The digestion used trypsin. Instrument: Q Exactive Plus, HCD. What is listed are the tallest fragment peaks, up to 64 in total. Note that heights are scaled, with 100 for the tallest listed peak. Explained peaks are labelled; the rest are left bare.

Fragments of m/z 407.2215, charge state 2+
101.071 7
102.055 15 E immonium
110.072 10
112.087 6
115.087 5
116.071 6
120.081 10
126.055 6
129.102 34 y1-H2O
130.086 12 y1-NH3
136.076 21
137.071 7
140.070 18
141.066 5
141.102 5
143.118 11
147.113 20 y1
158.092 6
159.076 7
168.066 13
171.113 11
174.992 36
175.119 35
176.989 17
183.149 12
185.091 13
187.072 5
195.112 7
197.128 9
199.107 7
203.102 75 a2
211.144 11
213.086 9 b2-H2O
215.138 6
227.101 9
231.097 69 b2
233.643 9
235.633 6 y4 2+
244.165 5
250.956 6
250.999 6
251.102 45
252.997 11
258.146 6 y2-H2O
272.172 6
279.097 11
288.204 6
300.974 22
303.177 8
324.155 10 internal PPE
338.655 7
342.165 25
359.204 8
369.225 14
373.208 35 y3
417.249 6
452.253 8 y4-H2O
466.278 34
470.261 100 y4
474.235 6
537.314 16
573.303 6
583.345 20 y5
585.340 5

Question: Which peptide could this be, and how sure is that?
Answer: TELPPEK [98%]

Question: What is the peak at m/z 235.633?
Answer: The peak at m/z 235.633 is y4 2+: the last 4 residues (PPEK), charge 2+.